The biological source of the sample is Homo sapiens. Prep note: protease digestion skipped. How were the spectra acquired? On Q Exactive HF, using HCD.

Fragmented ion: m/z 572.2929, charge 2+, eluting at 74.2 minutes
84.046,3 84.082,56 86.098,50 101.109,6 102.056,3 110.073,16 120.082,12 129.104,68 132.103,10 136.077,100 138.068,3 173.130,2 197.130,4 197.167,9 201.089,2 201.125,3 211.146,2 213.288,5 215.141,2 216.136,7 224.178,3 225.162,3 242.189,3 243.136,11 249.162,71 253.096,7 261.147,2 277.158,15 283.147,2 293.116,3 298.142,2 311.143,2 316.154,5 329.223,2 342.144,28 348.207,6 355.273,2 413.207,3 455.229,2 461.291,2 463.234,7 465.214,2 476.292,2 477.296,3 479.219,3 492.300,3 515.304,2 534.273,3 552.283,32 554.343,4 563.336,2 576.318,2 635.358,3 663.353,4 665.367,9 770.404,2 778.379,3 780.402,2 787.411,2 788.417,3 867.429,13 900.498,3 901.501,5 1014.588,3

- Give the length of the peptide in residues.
  Residue count: 10.

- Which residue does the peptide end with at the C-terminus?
  Residue: alanine (A).

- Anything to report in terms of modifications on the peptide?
  Negative.

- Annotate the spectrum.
  Imm-L/I 86.098, Imm-H 110.073, Imm-Y 136.077, LS-28 internal 173.130, LS internal 201.125, IP internal 211.146, a2 249.162, HD internal 253.096, b2 277.158, LSD-18 internal 298.142, LSD internal 316.154, y3 342.144, PLH internal 348.207, SDIP internal 413.207, y4 455.229, IPLH internal 461.291, PLHD internal 463.234, b4 479.219, y5-18 534.273, y5 552.283, y6 665.367, y7 780.402, y8 867.429

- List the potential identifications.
    YLSDIPLHDA 99%

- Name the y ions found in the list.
  y3, y4, y5, y6, y7 and y8.